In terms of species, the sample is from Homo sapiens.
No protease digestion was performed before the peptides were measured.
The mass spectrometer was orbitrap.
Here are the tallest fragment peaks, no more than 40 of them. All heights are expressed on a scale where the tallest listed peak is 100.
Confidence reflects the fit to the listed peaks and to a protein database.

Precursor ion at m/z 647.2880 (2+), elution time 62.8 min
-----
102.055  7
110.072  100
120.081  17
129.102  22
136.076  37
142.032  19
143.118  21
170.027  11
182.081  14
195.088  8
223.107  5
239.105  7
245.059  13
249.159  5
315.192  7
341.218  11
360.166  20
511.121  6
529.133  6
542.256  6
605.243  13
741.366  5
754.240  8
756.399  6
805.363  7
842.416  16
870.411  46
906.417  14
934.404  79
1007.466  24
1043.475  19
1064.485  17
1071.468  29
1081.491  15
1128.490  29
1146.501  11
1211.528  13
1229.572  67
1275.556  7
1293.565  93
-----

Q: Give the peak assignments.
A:
- 223.11: y_2 +GF
- 360.17: y_3 +H
- 605.24: b_4
- 805.36: b_6 +LS
- 934.40: b_7 +E
- 1071.47: b_8 +H
- 1128.49: b_9 +G
- 741.37: b_6-CH4SO
- 870.41: b_7-CH4SO
- 1007.47: b_8-CH4SO
- 1064.49: b_9-CH4SO
- 315.19: a_2
- 906.42: a_7
- 1043.48: a_8
- 1293.57: precursor
- 102.06: Imm-E
- 110.07: Imm-H
- 120.08: Imm-F

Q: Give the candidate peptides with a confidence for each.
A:
  RWM[+15.9949]DLSEHGF, 98%